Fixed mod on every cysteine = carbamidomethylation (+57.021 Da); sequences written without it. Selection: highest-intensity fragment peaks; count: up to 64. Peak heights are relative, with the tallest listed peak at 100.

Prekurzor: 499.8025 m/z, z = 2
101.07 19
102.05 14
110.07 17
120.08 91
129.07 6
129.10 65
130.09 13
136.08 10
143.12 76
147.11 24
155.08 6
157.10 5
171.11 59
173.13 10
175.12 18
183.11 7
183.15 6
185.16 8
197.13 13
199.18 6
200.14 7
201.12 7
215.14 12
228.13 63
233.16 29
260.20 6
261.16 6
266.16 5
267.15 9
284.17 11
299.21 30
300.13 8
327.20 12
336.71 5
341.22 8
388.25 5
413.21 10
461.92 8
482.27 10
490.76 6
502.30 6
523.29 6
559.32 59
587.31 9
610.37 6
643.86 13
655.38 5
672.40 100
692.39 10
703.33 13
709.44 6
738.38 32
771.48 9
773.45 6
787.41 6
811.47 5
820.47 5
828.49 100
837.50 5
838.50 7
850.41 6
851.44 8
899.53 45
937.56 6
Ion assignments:
imm(Q): 101.07
internal AG: 129.07
y1-H2O: 129.10
y1-NH3: 130.09
a2: 143.12
y1: 147.11
internal GV: 157.10
b2: 171.11
a3: 200.14
b3: 228.13
y2: 260.20
a4: 299.21
internal GNQ: 300.13
b4: 327.20
y6++: 336.71
internal AGVL: 341.22
y3: 388.25
internal LGNQ: 413.21
y4: 502.30
y5: 559.32
y6-NH3: 655.38
y6: 672.40
y8-NH3: 811.47
y8: 828.49
y9: 899.53
Peptide matches:
* VAGVLGNQLK (prob. 99%)
Modifications: none | Monoisotopic mass: 997.5920 Da | Bond coverage: 9 of 9 | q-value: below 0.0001 | Observed mass: 997.590 Da | Stretches of unproven order: none

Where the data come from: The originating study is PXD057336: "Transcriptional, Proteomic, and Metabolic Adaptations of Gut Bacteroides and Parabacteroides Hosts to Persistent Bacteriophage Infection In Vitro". Enzymatic digestion was performed using trypsin. The spectra come from Orbitrap Exploris 480, and fragmentation was by HCD.